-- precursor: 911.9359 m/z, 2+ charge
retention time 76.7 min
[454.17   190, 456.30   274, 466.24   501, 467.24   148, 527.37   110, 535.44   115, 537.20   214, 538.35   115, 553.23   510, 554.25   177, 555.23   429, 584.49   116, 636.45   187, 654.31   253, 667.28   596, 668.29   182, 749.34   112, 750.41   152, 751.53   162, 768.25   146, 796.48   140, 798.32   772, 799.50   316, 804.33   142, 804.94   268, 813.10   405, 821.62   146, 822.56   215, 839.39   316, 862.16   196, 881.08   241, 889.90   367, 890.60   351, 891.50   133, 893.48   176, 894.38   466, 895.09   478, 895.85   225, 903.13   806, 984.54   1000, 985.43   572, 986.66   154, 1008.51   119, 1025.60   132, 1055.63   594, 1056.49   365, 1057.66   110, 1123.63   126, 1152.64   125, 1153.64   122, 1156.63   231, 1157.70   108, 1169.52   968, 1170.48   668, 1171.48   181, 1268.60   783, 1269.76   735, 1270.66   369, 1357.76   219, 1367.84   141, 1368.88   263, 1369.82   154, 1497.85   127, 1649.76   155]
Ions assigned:
- b4, 456.30
- y4, 466.24
- y4 M+1, 467.24
- a5, 527.37
- b5-18, 537.20
- y5, 553.23
- y5 M+1, 554.25
- b5, 555.23
- b6-18, 636.45
- b6, 654.31
- y6, 667.28
- y6 M+1, 668.29
- y13^2, 749.34
- b7-18, 750.41
- b7, 768.25
- y7, 798.32
- y7 M+1, 799.50
- y14^2, 813.10
- b8, 839.39
- parent-18^2, 903.13
- y8, 984.54
- y8 M+1, 985.43
- b9-17, 1008.51
- b9, 1025.60
- y9, 1055.63
- y9 M+1, 1056.49
- b10, 1156.63
- b10 M+1, 1157.70
- y10, 1169.52
- y10 M+1, 1170.48
- y11, 1268.60
- y11 M+1, 1269.76
- b12, 1357.76
First choice: TPQEVVNAWMNSPGHR - 0.99
Mods: none | Share of listed intensity explained: 68% | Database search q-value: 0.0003 | Source protein: Putative YkwD family protein/spore coat assembly protein SafA (HNR31_000885, A0A7V9Z4Y2) | Location: 160-175 | Order not fixed by the main ion series: T1-P2, P13-R16

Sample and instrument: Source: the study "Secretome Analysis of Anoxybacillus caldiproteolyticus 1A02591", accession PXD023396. The origin of the sample is Thermaerobacillus caldiproteolyticus. Sample conditions: strain: 1A02591; material: culture supernatant (secretome); medium: casein medium (0.3% casein, 0.2% yeast extract, artificial seawater, pH 7.5); time: 12 h growth at 55°C; extract: TCA/acetone precipitated proteins, trypsin digest; genome: JAEILW000000000. Protein digestion was performed with trypsin. Which instrument and fragmentation? LTQ Orbitrap Elite and CID. Fragment tolerance: 0.5 m/z.